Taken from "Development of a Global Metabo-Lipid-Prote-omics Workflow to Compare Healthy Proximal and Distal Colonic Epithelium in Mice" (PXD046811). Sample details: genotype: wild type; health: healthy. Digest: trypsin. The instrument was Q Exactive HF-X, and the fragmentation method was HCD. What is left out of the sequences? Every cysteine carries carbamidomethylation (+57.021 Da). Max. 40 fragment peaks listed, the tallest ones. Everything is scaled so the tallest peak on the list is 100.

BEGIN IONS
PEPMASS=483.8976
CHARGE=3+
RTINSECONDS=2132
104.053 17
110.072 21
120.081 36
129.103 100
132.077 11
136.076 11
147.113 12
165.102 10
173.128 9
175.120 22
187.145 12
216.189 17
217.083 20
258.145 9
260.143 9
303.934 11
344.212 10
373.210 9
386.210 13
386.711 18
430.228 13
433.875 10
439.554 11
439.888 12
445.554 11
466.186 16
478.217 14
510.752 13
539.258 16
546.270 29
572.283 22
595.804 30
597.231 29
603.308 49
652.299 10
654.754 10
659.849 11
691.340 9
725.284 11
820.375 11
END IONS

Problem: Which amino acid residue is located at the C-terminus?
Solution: Arginine [R].

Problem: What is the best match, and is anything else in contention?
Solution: DEKRPVQMMCR - 0.99

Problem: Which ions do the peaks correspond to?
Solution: immonium M at 104.053 | y1+ at 175.120 | a2+ at 217.083 | y10+++ at 445.554 | y3+ at 466.186 | precursor-NH3+++ at 478.217 | y8++ at 539.258 | y4+ at 597.231 | y9++ at 603.308 | y5+ at 725.284